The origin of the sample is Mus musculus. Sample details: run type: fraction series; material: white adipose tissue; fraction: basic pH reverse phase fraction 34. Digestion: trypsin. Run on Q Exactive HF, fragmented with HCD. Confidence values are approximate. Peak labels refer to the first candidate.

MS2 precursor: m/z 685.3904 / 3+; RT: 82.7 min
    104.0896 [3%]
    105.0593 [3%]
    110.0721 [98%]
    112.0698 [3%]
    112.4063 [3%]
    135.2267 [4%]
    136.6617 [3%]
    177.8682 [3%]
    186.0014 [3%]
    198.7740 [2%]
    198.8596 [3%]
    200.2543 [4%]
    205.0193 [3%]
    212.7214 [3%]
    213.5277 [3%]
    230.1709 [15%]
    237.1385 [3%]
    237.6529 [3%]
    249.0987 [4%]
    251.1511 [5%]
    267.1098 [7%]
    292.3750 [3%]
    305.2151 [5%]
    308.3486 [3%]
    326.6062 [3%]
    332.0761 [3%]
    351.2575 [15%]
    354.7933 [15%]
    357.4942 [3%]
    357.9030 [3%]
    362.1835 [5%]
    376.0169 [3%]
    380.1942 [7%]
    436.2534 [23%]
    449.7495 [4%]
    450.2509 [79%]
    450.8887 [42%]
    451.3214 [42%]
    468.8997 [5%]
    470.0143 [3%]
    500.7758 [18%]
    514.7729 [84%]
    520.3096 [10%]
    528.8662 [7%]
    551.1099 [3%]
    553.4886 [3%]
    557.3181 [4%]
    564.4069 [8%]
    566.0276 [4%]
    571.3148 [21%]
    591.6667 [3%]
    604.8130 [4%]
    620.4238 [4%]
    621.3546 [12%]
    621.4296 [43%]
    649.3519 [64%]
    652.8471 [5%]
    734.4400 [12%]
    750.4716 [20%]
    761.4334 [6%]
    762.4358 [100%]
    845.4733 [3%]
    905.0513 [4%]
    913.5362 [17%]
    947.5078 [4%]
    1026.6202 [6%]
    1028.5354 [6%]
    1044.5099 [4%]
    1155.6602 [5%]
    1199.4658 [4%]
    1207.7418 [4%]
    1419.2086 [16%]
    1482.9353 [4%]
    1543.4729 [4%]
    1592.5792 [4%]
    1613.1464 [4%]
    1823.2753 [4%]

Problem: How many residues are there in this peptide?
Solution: Length: 12 residues.

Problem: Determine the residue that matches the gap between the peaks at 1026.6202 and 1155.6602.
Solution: Taking the difference yields 129.0400, in agreement with glutamate (E), residue mass 129.0426.

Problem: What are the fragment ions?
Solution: {"762.4358": "b4", "110.0721": "immonium H", "514.7729": "b6^2", "450.2509": "b5^2", "649.3519": "b3", "621.4296": "y3", "451.3214": "y1", "571.3148": "b7^2", "750.4716": "y4", "913.5362": "y5", "734.4400": "a4", "621.3546": "a3", "520.3096": "b2", "564.4069": "y2", "380.1942": "int(ELH)", "267.1098": "int(HE)", "1028.5354": "b6", "1026.6202": "y6", "652.8471": "b8^2", "362.1835": "int(ELH-18)", "251.1511": "int(LH)", "1155.6602": "y7", "305.2151": "intact tag", "249.0987": "int(HE-18)"}

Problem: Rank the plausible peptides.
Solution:
1. (tmtpro)-SQELHELYEGLK(tmtpro), probability 99%